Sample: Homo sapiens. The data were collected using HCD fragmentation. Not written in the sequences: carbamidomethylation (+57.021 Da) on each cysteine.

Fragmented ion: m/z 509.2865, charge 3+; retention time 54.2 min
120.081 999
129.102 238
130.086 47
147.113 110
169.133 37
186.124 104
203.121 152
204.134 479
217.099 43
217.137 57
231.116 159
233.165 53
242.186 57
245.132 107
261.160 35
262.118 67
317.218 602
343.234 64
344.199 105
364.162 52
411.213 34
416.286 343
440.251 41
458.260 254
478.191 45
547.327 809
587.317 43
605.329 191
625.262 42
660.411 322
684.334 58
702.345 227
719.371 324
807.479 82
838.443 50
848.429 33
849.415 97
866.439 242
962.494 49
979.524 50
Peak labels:
- 120.08: immonium F
- 547.33: y5
- 317.22: y3
- 204.13: y2
- 416.29: y4
- 719.37: b6
- 660.41: y6
- 458.26: b4
- 866.44: b7
- 129.10: y1-18
- 702.35: b6-17
- 605.33: b5
- 231.12: internal MV
- 203.12: internal MV-28
- 147.11: y1
- 245.13: internal LM
- 344.20: internal LMV
- 186.12: y2-18
- 849.42: b7-17
- 807.48: y7
- 262.12: internal FN
- 343.23: b3
- 217.14: internal LM-28
- 242.19: b2
- 233.17: internal FL-28
- 838.44: a7
- 979.52: b8
- 962.49: b8-17
- 130.09: y1-17
- 478.19: internal TDFN
- 587.32: b5-18
- 440.25: b4-18
- 261.16: internal FL
- 848.43: b7-18
Candidate sequences: {"KLTDFNFLMVLGK": 0.99}
PTMs: none
Elemental formula: C72H116N16O18S
Calculated monoisotopic mass: 1524.8374 Da
Residues whose order the peaks leave open: K1-L2